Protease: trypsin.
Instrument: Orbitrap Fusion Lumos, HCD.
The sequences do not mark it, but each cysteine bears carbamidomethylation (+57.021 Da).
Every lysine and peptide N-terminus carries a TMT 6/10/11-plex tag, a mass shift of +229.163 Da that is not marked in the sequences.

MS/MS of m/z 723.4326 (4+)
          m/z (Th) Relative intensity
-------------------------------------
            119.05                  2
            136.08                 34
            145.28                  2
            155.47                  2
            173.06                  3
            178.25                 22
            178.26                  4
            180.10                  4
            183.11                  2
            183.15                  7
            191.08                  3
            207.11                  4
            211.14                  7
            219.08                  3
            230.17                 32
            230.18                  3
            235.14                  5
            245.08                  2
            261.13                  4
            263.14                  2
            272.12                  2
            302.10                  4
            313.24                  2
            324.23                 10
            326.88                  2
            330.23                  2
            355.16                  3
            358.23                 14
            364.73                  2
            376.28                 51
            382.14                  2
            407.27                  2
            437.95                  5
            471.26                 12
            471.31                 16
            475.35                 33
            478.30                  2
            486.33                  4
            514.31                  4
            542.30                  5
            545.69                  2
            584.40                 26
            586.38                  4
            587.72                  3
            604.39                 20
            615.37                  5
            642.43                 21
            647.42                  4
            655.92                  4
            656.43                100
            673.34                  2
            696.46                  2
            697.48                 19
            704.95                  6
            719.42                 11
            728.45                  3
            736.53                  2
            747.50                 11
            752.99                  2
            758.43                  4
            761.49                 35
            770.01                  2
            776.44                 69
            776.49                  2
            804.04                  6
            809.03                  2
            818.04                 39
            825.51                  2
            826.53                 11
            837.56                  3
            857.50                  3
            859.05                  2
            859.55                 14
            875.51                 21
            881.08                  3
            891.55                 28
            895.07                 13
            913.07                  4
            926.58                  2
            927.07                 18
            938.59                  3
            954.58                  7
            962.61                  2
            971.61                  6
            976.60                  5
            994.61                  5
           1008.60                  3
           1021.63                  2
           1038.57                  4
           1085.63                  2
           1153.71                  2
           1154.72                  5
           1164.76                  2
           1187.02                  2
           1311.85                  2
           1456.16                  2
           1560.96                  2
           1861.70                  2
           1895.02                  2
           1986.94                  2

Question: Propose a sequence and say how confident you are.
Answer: QLLIEQKPLLM(ox)AYVGDEVK (confidence 0.99)

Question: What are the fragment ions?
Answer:
376.28,y1
475.35,y2
604.39,y3
719.42,y4
776.44,y5
875.51,y6
1038.57,y7
358.23,b1
471.31,b2
584.40,b3
697.48,b4
826.53,b5
954.58,b6
1311.85,b7
656.43,b7++
704.95,b8++
761.49,b9++
818.04,b10++
891.55,b11++
927.07,b12++
1008.60,b13++
586.38,y3-H2O
758.43,y5-H2O
857.50,y6-H2O
647.42,b7-H2O++
752.99,b9-NH3++
809.03,b10-H2O++
330.23,a1
173.06,GD internal
183.15,PL-CO internal
191.08,M(ox)A-CO internal
211.14,PL internal
219.08,M(ox)A internal
235.14,YV-CO internal
245.08,DE internal
261.13,LM(ox) internal
263.14,YV internal
272.12,VGD internal
302.10,GDE internal
324.23,PLL internal
382.14,M(ox)AY internal
471.26,PLLM(ox) internal
486.33,QK internal
542.30,PLLM(ox)A internal
615.37,EQK internal
696.46,QKPL internal
728.45,IEQK internal
136.08,Y immonium
230.17,tag ion

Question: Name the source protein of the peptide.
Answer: Extracellular solute-binding protein family 1 (Dhaf_2583, B8FVA1), residues 199 to 217.

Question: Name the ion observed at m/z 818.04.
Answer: The ion at m/z 818.04 is b10++, corresponding to the first 10 residues (QLLIEQKPLL), charge 2+.